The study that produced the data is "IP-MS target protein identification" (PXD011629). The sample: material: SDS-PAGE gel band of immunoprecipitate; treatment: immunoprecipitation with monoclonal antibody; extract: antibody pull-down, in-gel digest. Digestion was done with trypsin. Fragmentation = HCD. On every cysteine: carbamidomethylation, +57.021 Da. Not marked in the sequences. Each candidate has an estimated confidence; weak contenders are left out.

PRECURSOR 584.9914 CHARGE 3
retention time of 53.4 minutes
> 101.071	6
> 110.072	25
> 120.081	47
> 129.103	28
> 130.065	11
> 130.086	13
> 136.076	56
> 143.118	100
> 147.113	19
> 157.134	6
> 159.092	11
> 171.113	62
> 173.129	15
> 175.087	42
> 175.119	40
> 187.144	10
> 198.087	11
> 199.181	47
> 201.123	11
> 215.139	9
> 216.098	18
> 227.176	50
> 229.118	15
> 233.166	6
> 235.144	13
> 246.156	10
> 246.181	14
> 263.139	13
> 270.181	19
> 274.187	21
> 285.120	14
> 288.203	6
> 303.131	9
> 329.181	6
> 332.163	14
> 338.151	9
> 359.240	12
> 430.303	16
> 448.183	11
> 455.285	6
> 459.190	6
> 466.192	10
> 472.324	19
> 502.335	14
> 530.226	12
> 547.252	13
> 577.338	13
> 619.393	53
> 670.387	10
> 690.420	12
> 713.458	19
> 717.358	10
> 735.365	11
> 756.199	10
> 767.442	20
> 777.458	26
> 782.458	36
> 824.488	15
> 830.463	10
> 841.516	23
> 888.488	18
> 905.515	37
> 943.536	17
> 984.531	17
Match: AVVYSNTIQSIM(ox)AIVK
Conf.: 99%
Mass error: +1.8 ppm
Intensity explained: 43%
Bonds covered: 10 of 15
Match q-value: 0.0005
Organism: Homo sapiens
Precursor neutral mass: 1751.952 Da
Order not fixed by the main ion series: A1-V2, Y4-T7, A13-I14
Interpreted peaks:
147.11 → y1
246.18 → y2
430.30 → y4
577.34 → y5
690.42 → y6
777.46 → y7
905.52 → y8
171.11 → b2
270.18 → b3
735.37 → b7
129.10 → y1-H2O
130.09 → y1-NH3
713.46 → y7-CH4SO
841.52 → y8-CH4SO
888.49 → y8-NH3
717.36 → b7-H2O
143.12 → a2
285.12 → internal SNT-H2O
303.13 → internal SNT
329.18 → internal NTI
332.16 → internal IM(ox)A
466.19 → internal YSNT
101.07 → immonium Q
136.08 → immonium Y